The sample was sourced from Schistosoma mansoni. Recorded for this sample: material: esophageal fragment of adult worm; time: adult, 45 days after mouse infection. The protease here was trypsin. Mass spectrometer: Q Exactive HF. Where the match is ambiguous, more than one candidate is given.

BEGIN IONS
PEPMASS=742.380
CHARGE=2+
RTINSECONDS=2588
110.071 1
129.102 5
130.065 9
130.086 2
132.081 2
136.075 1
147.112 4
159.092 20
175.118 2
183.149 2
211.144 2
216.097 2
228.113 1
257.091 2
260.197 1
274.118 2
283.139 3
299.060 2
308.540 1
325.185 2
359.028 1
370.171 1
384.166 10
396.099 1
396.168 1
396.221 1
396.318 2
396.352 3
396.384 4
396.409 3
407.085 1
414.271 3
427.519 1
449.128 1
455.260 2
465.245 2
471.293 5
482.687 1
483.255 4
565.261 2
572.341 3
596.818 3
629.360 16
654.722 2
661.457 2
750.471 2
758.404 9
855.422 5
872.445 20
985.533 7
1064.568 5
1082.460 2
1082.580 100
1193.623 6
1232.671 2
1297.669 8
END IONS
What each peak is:
147.11: y1 +K
260.20: y2 +I
414.27: y4 +GP
471.29: y5 +G
572.34: y6 +T
629.36: y7 +G
758.40: y8 +E
872.45: y9 +N
985.53: y10 +L
1082.58: y11 +P
1297.67: y13 +SQ
274.12: b2 +WS
129.10: y1-H2O
130.09: y1-NH3
855.42: y9-NH3
1064.57: y11-H2O
1193.62: y12-NH3
596.82: y12-H2O²⁺
384.17: b3-H2O
183.15: internal PL-CO
211.14: internal PL
216.10: internal SQ
325.19: internal PLN
159.09: immonium W
Candidate: WSQPLNEGTGGPIK (prob. 0.99)
PTMs: none | Formula: C66H102N18O21 | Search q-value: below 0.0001 | From protein: Titin (A0A5K4F423) | Location: 2490-2503 | Protein's organism: Schistosoma mansoni | Precursor neutral mass: 1482.745 Da